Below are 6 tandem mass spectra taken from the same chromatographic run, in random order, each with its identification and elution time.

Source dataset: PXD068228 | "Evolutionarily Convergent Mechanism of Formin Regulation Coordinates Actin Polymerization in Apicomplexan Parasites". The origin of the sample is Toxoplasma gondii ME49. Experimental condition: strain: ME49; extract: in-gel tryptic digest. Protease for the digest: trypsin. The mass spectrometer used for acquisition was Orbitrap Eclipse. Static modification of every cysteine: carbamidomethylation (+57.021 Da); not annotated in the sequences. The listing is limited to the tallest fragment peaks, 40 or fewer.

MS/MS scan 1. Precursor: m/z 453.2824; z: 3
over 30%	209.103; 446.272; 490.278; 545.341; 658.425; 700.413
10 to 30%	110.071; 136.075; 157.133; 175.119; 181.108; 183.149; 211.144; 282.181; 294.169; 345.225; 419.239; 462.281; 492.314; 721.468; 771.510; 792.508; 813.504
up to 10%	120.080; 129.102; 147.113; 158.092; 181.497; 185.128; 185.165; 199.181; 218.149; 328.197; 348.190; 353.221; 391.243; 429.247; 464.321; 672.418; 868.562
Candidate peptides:
#1 HAPIAPLLVTGLR - confident
Assignments: {"490.278": "b5", "446.272": "y4", "545.341": "y5", "658.425": "y6", "209.103": "b2", "700.413": "b7", "419.239": "b4", "175.119": "y1", "345.225": "y3", "183.149": "int(PI-CO)", "294.169": "b6²⁺", "462.281": "a5", "157.133": "int(IA-CO)", "282.181": "int(API)", "211.144": "int(PI)", "813.504": "b8", "771.510": "y7", "110.071": "imm(H)", "181.108": "a2", "429.247": "y4-NH3", "868.562": "y8", "391.243": "a4", "672.418": "a7", "158.092": "y1-NH3", "353.221": "int(APIA)", "185.128": "int(IA)", "328.197": "y3-NH3"}
tR = 71.6 min

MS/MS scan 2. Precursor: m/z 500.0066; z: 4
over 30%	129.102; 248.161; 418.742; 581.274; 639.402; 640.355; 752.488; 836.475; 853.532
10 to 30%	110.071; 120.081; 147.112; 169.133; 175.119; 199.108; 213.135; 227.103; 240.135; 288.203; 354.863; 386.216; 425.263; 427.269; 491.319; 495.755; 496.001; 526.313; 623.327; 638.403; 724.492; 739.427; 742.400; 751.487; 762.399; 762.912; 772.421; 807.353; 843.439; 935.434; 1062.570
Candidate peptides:
#1 KNCAFGEKPEPVNTHLR - confident
Assignments: {"640.355": "y5", "836.475": "y7", "418.742": "y7²⁺", "581.274": "b10²⁺", "526.313": "y4", "199.108": "int(PE-CO)", "227.103": "int(PE)", "1062.570": "y9", "425.263": "y3", "120.081": "imm(F)", "496.001": "p-NH3⁴⁺ isotope", "175.119": "y1", "495.755": "p-NH3⁴⁺", "807.353": "b7", "288.203": "y2", "762.399": "y13²⁺", "354.863": "y9³⁺", "623.327": "y5-NH3", "110.071": "imm(H)", "739.427": "y6", "213.135": "y3²⁺", "935.434": "b8"}
tR = 23.3 min

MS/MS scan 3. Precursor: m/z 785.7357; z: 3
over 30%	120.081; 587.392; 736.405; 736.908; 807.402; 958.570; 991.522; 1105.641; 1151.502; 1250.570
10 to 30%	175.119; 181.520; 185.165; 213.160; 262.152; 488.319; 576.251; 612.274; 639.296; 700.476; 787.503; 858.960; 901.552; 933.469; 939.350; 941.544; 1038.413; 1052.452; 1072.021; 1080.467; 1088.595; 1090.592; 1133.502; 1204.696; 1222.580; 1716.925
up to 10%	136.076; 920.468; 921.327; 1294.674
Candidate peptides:
#1 VICEHPPCSAVFGNSLVLLSR - confident
Assignments: {"958.570": "y9", "1105.641": "y10", "1151.502": "b10", "1250.570": "b11", "587.392": "y5", "120.081": "imm(F)", "185.165": "a2", "858.960": "y16²⁺", "700.476": "y6", "901.552": "y8", "787.503": "y7", "941.544": "y9-NH3", "488.319": "y4", "1088.595": "y10-NH3", "175.119": "y1", "213.160": "b2", "1080.467": "b9", "1222.580": "a11", "1204.696": "y11", "576.251": "b10²⁺", "1072.021": "y19²⁺", "1716.925": "y16", "262.152": "y2", "639.296": "b5", "1133.502": "b10-H2O"}
Likely co-fragmented peptide: M[Oxidation]EGFVAIPFADTTR/2 at m/z 785.89, with y7 807.402, y9 991.522, y10 1090.592, y12 1294.674
tR = 85.0 min

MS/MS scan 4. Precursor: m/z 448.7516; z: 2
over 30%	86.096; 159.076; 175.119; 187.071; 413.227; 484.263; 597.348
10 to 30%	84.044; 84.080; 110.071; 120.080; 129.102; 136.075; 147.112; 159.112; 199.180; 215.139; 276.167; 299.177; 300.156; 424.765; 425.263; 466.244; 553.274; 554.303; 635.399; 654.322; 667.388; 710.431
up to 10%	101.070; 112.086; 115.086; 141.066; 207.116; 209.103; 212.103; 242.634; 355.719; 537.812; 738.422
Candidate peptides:
#1 DALLAHTR - confident
Assignments: {"86.096": "imm(L/I)", "597.348": "y5", "484.263": "y4", "175.119": "y1", "187.071": "b2", "159.076": "a2", "413.227": "y3", "110.071": "imm(H)", "300.156": "b3", "710.431": "y6", "299.177": "y5²⁺", "276.167": "y2", "112.086": "imm(R-NH3)", "242.634": "y4²⁺", "209.103": "int(AH)", "355.719": "y6²⁺"}
tR = 17.2 min

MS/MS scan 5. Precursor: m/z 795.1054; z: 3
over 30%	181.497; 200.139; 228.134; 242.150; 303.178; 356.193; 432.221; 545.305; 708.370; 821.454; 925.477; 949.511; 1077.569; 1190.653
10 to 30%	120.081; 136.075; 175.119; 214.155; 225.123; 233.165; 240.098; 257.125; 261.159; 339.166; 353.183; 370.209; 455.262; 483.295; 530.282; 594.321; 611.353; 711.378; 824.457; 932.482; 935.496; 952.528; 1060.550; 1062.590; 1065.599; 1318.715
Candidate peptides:
#1 NLQVQQLQLQIQQLYLEQR - confident
Assignments: {"1077.569": "y8", "708.370": "y5", "949.511": "y7", "821.454": "y6", "356.193": "b3", "545.305": "y4", "1190.653": "y9", "242.150": "int(LQ)", "200.139": "a2", "303.178": "y2", "228.134": "b2", "432.221": "y3", "1318.715": "y10", "952.528": "b8", "455.262": "b4", "370.209": "int(QQL)", "175.119": "y1", "1060.550": "y8-NH3", "711.378": "b6", "824.457": "b7", "932.482": "y7-NH3", "257.125": "int(QQ)", "1065.599": "b9", "483.295": "int(QLQL)", "136.075": "imm(Y)", "935.496": "b8-NH3", "530.282": "y8-H2O²⁺", "339.166": "b3-NH3", "214.155": "int(LQ-CO)"}
tR = 101.9 min

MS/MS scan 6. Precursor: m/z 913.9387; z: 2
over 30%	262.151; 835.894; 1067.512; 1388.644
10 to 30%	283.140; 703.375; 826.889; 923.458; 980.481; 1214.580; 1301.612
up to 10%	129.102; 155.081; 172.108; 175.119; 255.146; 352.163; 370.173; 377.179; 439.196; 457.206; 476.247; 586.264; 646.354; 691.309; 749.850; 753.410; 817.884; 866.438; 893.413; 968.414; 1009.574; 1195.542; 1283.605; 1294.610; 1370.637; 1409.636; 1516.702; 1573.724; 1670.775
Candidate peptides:
#1 GVPGQSSFSGGYGGLVDSR - confident
Assignments: {"835.894": "y17²⁺", "1067.512": "y11", "1388.644": "y14", "262.151": "y2", "980.481": "y10", "1301.612": "y13", "1214.580": "y12", "283.140": "int(PGQ)", "703.375": "y7", "826.889": "y17-H2O²⁺", "923.458": "y9", "1573.724": "y16", "370.173": "int(PGQS)", "866.438": "y8", "377.179": "y3", "1670.775": "y17", "476.247": "y4", "646.354": "y6", "129.102": "a2", "175.119": "y1", "1370.637": "y14-H2O", "155.081": "int(PG)", "749.850": "y15-H2O²⁺", "1516.702": "y15", "1283.605": "y13-H2O", "457.206": "int(PGQSS)"}
tR = 65.9 min